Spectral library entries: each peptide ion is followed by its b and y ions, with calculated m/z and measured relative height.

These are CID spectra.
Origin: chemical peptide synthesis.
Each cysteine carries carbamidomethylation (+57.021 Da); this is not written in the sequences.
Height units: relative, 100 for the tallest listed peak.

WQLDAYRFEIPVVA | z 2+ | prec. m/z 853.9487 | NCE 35
809.425: 100 b13++
1322.653: 57 b10
759.891: 29 b12++
385.245: 20 y4
710.356: 6 b11++
1209.569: 6 b9
498.329: 3 y5
661.830: 3 b10++
774.440: 3 y7
605.288: 2 b9++
760.909: 2 y13++
777.357: 2 b6
930.541: 2 y8
933.458: 2 b7
1093.604: 2 y9
1392.752: 2 y12
543.256: 1 b4
1164.641: 1 y10
1279.668: 1 y11

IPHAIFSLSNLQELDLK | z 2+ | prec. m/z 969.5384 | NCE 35
864.470: 100 y15++
1406.753: 23 y12
1059.568: 17 y9
1259.684: 15 y11
1519.837: 12 y13
912.996: 11 y16++
1172.652: 7 y10
879.509: 6 b8
1590.874: 6 y14
532.324: 5 b5
679.393: 5 b6
419.240: 4 b4
617.350: 4 y5
1193.668: 4 b11
1678.880: 4 b15
375.224: 3 y3
488.308: 3 y4
745.409: 3 y6
766.425: 3 b7
839.944: 3 b15++
858.493: 3 y7
1321.726: 3 b12
1450.769: 3 b13
1563.853: 3 b14
972.536: 2 y8
1080.584: 2 b10
1727.933: 2 y15
348.203: 1 b3
896.486: 1 b16++

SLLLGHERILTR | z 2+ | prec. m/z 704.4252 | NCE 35
658.436: 100 y5
750.414: 76 b7
502.335: 56 y4
314.207: 50 b3
547.825: 44 y9++
906.516: 40 b8
621.372: 36 b6
1233.731: 36 b11
617.369: 32 b11++
604.367: 30 y10++
660.909: 30 y11++
491.283: 26 y8++
1132.684: 26 b10
1019.600: 22 b9
453.761: 20 b8++
462.772: 20 y7++
981.559: 18 y8
566.846: 16 b10++
389.251: 14 y3
427.292: 14 b4
484.313: 14 b5
510.303: 14 b9++
787.478: 14 y6
924.537: 14 y7
201.123: 12 b2
276.167: 12 y2
311.190: 6 b6++
394.243: 6 y6++
1094.643: 6 y9
375.711: 4 b7++

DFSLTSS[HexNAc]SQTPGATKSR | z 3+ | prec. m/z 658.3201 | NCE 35
856.405: 100 b15++
705.347: 98 y12++
855.929: 80 y15++
755.871: 76 y13++
812.413: 45 y14++
564.266: 25 b5
263.103: 17 b2
463.219: 11 b4
350.135: 10 b3
716.405: 9 y7
358.706: 7 y7++
619.352: 7 y6
651.298: 7 b6
941.410: 5 b7
473.259: 4 y9++
409.230: 3 y8++
491.294: 3 y4
817.453: 3 y8
262.151: 2 y2
516.775: 2 y10++
562.331: 2 y5
899.921: 2 b16++
945.511: 2 y9
246.150: 1 y4++
390.246: 1 y3
1156.500: 1 b9

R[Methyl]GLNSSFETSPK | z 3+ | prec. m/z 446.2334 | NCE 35
708.356: 100 y6
561.288: 80 y5
432.245: 67 y4
629.337: 58 b6
315.172: 57 b6++
354.682: 56 y6++
555.277: 42 y10++
388.706: 36 b7++
398.198: 22 y7++
542.305: 21 b5
331.198: 20 y3
503.751: 19 b9++
228.146: 15 b2
583.788: 15 y11++
244.166: 13 y2
455.272: 13 b4
547.267: 12 b10++
271.656: 9 b5++
341.230: 6 b3
776.405: 6 b7
795.388: 6 y7
281.148: 5 y5++
453.227: 4 b8++
595.794: 4 b11++
147.113: 3 y1
216.626: 3 y4++
166.102: 2 y3++
441.714: 2 y8++
498.735: 2 y9++
882.420: 1 y8

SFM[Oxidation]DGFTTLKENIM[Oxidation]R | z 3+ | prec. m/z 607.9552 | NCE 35
794.379: 100 y13++
720.861: 31 y12++
663.348: 12 y11++
235.108: 5 b2
561.303: 5 y9++
497.170: 2 b4
510.779: 2 y8++
634.837: 2 y10++
678.324: 2 y5
382.143: 1 b3
460.255: 1 y7++

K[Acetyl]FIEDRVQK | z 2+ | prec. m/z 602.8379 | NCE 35
887.495: 100 y7
530.341: 96 y4
774.410: 82 y6
318.181: 70 b2
1058.563: 68 b8
431.265: 58 b3
930.504: 50 b7
645.368: 38 y5
675.335: 30 b5
831.436: 20 b6
560.308: 16 b4
517.785: 12 y8++
1034.563: 12 y8
275.171: 3 y2
374.240: 3 y3
444.251: 3 y7++
416.222: 2 b6++
465.756: 2 b7++

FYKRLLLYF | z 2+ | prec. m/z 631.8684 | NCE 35
549.329: 100 b8++
934.587: 57 b7
821.503: 35 b6
329.150: 30 y2
558.334: 22 y8++
467.797: 15 b7++
952.598: 14 y7
476.803: 11 y7++
824.503: 9 y6
595.335: 6 b4
708.419: 6 b5
1097.651: 6 b8
311.139: 5 b2
411.255: 4 b6++
442.234: 2 y3
1115.661: 1 y8

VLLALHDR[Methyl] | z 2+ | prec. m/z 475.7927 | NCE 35
369.716: 100 y6++
738.426: 60 y6
625.342: 55 y5
441.220: 42 y3
554.305: 41 y4
213.160: 30 b2
426.259: 28 y7++
326.244: 17 b3
397.281: 17 b4
304.162: 11 y2
762.451: 9 b7
189.135: 8 y1
313.174: 8 y5++
510.365: 7 b5
647.424: 7 b6
277.656: 6 y4++
851.510: 1 y7

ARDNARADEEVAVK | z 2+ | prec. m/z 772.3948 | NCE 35
736.876: 100 y13++
755.391: 80 b7
1397.677: 23 b13
528.253: 14 b5
564.755: 13 b10++
699.342: 13 b13++
649.808: 12 b12++
416.287: 11 y4
1298.608: 11 b12
658.826: 10 y12++
457.215: 9 b4
860.436: 8 y8
999.460: 8 b9
544.291: 7 y10++
1227.571: 7 b11
317.218: 6 y3
545.329: 6 y5
343.172: 5 b3
684.354: 5 b6
1128.503: 5 b10
1201.617: 5 y11
246.181: 4 y2
601.312: 4 y11++
674.372: 3 y6
1016.537: 3 y9
1087.574: 3 y10
1316.644: 3 y12
614.289: 2 b11++
789.399: 2 y7